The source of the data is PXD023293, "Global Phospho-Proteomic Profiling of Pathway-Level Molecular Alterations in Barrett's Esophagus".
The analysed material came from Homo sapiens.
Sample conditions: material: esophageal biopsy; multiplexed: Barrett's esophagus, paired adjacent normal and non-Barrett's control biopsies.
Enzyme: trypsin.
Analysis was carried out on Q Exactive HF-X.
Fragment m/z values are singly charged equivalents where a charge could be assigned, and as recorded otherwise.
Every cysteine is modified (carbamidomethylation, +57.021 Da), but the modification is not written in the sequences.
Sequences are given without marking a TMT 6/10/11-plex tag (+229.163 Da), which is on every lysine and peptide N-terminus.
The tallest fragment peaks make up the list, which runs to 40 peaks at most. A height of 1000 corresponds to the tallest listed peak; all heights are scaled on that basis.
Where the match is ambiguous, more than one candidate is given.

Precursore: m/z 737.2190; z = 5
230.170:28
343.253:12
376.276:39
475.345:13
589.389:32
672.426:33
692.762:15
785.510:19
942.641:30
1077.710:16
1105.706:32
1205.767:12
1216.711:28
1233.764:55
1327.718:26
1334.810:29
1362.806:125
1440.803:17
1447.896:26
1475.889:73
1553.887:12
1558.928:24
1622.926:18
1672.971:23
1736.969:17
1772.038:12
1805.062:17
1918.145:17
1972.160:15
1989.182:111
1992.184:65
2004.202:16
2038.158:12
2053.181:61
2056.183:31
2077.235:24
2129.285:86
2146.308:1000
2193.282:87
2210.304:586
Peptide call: CKIDTHNIIVNQLVFPDPEKPCK (60%) / another sequence or form (40%)
What each peak is: [(230.170, "whole tag"), (376.276, "y1+"), (1216.711, "y6+"), (1327.718, "b7+"), (1440.803, "b8+"), (1553.887, "b9+")]